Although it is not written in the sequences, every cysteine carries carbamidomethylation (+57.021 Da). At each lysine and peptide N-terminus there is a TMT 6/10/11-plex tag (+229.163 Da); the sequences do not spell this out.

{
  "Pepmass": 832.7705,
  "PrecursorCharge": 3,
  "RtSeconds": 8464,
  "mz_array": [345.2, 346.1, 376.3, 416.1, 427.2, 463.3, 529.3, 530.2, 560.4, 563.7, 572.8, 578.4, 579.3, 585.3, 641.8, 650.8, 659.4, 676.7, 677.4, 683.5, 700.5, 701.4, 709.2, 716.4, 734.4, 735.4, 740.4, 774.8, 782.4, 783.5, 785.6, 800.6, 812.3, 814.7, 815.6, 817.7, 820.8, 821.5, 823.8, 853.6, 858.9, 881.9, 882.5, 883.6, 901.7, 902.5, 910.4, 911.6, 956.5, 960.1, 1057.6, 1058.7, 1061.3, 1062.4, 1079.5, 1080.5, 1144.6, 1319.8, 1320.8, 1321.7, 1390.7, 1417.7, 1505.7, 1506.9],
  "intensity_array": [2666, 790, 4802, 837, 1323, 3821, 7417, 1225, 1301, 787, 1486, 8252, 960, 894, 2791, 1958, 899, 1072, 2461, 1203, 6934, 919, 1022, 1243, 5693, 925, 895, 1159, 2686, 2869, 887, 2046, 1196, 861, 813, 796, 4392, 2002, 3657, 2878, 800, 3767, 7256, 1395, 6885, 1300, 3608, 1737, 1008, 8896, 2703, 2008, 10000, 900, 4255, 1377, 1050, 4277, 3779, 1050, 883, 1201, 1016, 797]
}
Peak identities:
ion	m/z
y1 +K	376.3
y2 +S	463.3
y3 +D	578.4
y4 +V	677.4
y5 +G	734.4
y8 +DET	1079.5
y11++ +SSV	676.7
b1 +W	416.1
b2 +L	529.3
b4 +PN	740.4
b5 +I	853.6
b7 +GF	1057.6
b8 +S	1144.6
b8++	572.8
b11 +SSV	1417.7
b14++ +DET	881.9
b15++ +G	910.4
b16++ +V	960.1
b18++ +DS	1061.3
y3-H2O	560.4
y4-H2O	659.4
y5-H2O	716.4
b11-H2O++	700.5
b15-H2O++	901.7
b2 iso1	530.2
y3 iso1	579.3
y5 iso1	735.4
b7 iso1	1058.7
y8 iso1	1080.5
Candidate peptides:
1) WLPNIGFSSSVDETGVDSK: 99%
Modified residues: only the fixed ones | Monoisotopic mass: 2495.2950 Da | Precursor error: -2.1 ppm | Bond coverage: 12 of 18 | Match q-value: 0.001 | Protein's organism: Homo sapiens

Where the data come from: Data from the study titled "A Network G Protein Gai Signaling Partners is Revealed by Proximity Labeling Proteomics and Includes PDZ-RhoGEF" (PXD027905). The sample was taken from Homo sapiens. Enzymatic digestion was performed using trypsin. Mass spectrometer Orbitrap Fusion, fragmentation CID. Expect fragment mass errors of up to 0.5 m/z.